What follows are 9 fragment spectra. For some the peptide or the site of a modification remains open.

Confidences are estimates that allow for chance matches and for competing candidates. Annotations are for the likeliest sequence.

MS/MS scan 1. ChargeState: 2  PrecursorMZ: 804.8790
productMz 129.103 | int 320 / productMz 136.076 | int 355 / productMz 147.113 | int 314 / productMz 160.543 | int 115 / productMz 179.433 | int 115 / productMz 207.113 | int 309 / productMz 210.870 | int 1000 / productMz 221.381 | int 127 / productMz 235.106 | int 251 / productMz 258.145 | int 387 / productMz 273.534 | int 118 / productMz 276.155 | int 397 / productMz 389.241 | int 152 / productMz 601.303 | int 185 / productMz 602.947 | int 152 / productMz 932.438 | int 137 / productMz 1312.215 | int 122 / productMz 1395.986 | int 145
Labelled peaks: {"y1": 147.11, "y2": 276.16, "y3": 389.24, "y8": 932.44, "b2": 235.11, "y1-18": 129.10, "y2-18": 258.15, "a2": 207.11, "imm. Y": 136.08}
Sequence: YAGEQKDDQANIEK
Probability correct: 90%
Intensity explained: 56%
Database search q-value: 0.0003
Protein match: dITP/XTP pyrophosphatase (ysnA, P94558)
Species: Bacillus subtilis
Precursor neutral mass: 1607.743 Da

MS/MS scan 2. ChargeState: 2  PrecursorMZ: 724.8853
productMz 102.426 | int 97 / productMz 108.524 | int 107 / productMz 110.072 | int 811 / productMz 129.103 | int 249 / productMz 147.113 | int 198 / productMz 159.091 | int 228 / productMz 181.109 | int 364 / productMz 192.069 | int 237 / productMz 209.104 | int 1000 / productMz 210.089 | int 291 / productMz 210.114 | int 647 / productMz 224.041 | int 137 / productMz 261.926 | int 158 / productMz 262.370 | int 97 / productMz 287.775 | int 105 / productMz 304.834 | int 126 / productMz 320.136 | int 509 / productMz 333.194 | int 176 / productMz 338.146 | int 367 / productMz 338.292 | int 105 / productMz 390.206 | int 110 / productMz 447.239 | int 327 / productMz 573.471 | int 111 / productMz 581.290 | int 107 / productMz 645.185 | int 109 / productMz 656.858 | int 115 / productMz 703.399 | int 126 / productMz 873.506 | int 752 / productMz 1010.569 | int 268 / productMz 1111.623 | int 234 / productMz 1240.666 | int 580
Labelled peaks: {"y8": 873.51, "y9": 1010.57, "y10": 1111.62, "y11": 1240.67, "b2": 209.10, "b3": 338.15, "b3-18": 320.14, "a2": 181.11, "imm. H": 110.07}
Sequence: HAETHGITITVNR
Probability correct: 90%
Intensity explained: 55%
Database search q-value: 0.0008
Protein match: Glutamate-1-semialdehyde 2,1-aminomutase 2 (gsaB, P71084)
Species: Bacillus subtilis
Precursor neutral mass: 1447.756 Da

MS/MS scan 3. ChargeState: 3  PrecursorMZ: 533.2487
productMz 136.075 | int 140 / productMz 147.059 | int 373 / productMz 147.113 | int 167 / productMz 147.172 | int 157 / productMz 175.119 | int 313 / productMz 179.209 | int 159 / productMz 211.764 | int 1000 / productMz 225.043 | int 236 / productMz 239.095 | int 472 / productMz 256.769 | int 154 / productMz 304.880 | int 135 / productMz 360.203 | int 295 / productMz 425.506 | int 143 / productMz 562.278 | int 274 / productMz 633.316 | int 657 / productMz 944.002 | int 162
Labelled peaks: {"y1": 175.12, "y3": 360.20, "y5": 633.32, "b5": 562.28, "imm. Y": 136.08}
Sequence: YRNAGQTC[+71.0371]VC[+71.0371]ANR
Probability correct: 90%
Protein match: Succinate-semialdehyde dehydrogenase [NADP(+)] (gabD, P94428)
Species: Bacillus subtilis
Precursor neutral mass: 1596.724 Da

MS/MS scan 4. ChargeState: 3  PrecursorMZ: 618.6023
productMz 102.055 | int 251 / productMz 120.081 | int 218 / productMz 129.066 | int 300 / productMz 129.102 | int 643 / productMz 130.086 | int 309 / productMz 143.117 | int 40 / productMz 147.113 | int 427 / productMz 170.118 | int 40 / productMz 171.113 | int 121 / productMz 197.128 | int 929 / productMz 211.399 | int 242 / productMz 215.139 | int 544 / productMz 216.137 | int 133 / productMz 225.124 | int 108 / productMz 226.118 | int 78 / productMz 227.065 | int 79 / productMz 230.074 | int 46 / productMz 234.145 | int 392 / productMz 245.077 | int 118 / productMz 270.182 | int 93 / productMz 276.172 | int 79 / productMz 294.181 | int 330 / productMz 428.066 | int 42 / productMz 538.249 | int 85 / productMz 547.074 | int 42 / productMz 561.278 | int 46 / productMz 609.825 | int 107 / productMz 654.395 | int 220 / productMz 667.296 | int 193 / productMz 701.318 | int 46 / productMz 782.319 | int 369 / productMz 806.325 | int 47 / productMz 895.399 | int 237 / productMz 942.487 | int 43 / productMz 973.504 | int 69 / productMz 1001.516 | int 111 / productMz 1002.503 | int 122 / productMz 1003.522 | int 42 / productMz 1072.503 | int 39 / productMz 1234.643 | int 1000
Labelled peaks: {"y1": 147.11, "y2": 294.18, "y4": 538.25, "y5": 667.30, "y6": 782.32, "y7": 895.40, "y13(2+)": 806.33, "y1-18": 129.10, "y1-17": 130.09, "y2-18": 276.17, "b2-18": 225.12, "a1": 102.06, "a2": 215.14, "imm. F": 120.08}
Sequence: EIEDNDDKIDEDEFK
Probability correct: 99%
Intensity explained: 46%
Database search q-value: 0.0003
Protein match: Uncharacterized metallophosphoesterase-like protein YydB (yydB, Q45600)
Species: Bacillus subtilis
Precursor neutral mass: 1852.785 Da

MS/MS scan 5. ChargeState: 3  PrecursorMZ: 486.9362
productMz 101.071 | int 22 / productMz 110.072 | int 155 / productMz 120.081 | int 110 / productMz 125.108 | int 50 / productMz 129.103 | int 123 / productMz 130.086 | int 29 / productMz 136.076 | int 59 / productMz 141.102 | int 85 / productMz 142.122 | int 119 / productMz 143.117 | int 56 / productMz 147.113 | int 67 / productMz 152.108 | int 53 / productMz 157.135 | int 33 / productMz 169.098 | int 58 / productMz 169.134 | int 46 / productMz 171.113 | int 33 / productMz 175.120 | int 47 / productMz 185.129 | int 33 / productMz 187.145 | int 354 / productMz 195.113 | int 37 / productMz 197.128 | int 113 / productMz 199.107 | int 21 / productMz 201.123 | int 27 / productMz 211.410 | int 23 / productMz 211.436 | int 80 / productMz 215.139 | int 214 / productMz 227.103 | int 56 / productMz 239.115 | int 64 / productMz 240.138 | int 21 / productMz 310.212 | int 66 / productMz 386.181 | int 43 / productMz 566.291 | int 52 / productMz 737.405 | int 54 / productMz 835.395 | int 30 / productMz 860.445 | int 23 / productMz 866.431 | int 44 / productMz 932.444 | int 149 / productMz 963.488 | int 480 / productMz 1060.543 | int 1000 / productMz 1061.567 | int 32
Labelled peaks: {"y1": 147.11, "y2(2+)": 152.11, "y6": 737.41, "y7": 866.43, "y8": 963.49, "y9": 1060.54, "y10(2+)": 566.29, "b2": 215.14, "y1-18": 129.10, "y1-17": 130.09, "b2-18": 197.13, "b3-18": 310.21, "a2": 187.15, "AP-28 internal": 141.10, "LA-28 internal": 157.14, "AP internal": 169.10, "LA internal": 185.13, "PP internal": 195.11, "PE-28 internal": 199.11, "PE internal": 227.10, "imm. F": 120.08}
Sequence: LTLAPPEAEFSRK
Probability correct: 99%
Intensity explained: 74%
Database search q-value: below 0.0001
Protein match: Uncharacterized oxidoreductase YuxG (yuxG, P40747)
Species: Bacillus subtilis
Precursor neutral mass: 1457.787 Da

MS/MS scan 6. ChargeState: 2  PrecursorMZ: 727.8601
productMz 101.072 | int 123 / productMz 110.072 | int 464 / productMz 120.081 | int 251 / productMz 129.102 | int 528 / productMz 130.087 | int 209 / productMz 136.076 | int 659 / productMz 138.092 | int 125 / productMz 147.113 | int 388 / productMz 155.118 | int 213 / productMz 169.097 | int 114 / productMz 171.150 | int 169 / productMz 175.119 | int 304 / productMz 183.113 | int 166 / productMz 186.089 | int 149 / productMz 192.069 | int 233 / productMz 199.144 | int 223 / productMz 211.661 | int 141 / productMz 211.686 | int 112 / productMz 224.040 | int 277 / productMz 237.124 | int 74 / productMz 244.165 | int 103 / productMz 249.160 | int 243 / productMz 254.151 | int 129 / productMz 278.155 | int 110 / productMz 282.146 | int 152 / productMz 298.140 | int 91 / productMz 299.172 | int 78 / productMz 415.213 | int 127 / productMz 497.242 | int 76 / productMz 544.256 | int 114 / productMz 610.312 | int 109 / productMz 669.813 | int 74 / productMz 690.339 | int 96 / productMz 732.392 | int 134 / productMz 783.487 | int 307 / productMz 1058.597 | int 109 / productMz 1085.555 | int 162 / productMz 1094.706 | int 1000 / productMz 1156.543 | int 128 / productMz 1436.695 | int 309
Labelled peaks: {"y1": 147.11, "y2": 278.16, "y3": 415.21, "y4": 544.26, "b3": 282.15, "y1-18": 129.10, "y1-17": 130.09, "y9-17": 1156.54, "a3": 254.15, "imm. Q": 101.07, "imm. H": 110.07}
Sequence: [-17.0265]-QGLDKLVC[+71.0371]EHMK
Probability correct: 90%
Protein match: CTP synthase (pyrG, P13242)
Species: Bacillus subtilis
Precursor neutral mass: 1453.706 Da

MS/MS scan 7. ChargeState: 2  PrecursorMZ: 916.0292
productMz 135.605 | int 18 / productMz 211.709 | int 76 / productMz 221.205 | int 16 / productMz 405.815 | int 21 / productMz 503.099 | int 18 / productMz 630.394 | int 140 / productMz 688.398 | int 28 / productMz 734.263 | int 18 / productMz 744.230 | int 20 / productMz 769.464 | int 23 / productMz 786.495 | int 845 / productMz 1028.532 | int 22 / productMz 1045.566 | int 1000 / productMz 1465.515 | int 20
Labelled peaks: {"y6": 786.50, "b9": 1045.57, "y6-17": 769.46, "b9-17": 1028.53}
Sequence: DIEVLQPLHIRDRVK
Probability correct: 60%
Other candidates: other (40%)
Precursor neutral mass: 1830.044 Da

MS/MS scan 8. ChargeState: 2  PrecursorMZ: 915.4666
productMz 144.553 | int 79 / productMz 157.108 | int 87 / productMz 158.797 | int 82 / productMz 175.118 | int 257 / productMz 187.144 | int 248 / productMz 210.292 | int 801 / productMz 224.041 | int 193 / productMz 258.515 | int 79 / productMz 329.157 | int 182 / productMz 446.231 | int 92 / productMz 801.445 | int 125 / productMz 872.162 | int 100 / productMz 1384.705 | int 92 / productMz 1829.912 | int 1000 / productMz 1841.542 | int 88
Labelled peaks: {"y1": 175.12, "y4": 446.23, "y7": 801.45, "b3": 329.16, "b12": 1384.71, "y1-18": 157.11, "precursor": 1829.91}
Sequence: RGDITIEEDLIEEAAR
Probability correct: 90%
Intensity explained: 52%
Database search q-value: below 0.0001
Protein match: Phenylalanine--tRNA ligase beta subunit (pheT, P17922)
Species: Bacillus subtilis
Precursor neutral mass: 1828.919 Da

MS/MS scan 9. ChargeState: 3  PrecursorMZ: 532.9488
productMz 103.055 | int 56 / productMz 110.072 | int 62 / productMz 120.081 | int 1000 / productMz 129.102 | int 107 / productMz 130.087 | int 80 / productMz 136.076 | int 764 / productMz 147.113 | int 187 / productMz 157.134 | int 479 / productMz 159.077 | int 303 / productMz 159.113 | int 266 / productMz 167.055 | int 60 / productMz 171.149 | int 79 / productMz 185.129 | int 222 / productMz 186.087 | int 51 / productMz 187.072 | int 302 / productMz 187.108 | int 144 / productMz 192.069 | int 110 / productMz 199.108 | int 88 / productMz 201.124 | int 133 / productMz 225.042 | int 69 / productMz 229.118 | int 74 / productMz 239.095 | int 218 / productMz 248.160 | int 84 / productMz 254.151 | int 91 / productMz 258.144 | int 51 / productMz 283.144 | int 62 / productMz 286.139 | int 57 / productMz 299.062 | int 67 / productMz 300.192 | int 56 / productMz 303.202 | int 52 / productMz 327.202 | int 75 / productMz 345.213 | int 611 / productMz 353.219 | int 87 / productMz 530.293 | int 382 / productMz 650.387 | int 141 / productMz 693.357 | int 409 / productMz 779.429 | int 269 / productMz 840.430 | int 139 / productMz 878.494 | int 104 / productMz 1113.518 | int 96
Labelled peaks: {"y1": 147.11, "y2": 248.16, "y3": 345.21, "y5": 530.29, "y6": 693.36, "y7": 840.43, "y10": 1113.52, "b2": 185.13, "y1-18": 129.10, "y1-17": 130.09, "y3-18": 327.20, "b3-18": 254.15, "b4-18": 353.22, "a2": 157.13, "DA-28 internal": 159.08, "SV-28 internal": 159.11, "GQ internal": 186.09, "DA internal": 187.07, "SV internal": 187.11, "PT internal": 199.11, "LS internal": 201.12, "LSV internal": 300.19, "imm. F": 120.08, "imm. Y": 136.08}
Sequence: ALSVLSDAFYGQPTK
Probability correct: 99%
Intensity explained: 80%
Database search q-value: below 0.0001
Protein match: UDP-N-acetylmuramoyl-L-alanyl-D-glutamate--2,6-diaminopimelate ligase (murE, Q03523)
Species: Bacillus subtilis
Precursor neutral mass: 1595.825 Da

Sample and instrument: The biological source of the sample is Bacillus subtilis subsp. subtilis str. 168. Digested with trypsin. MS instrument: Q Exactive.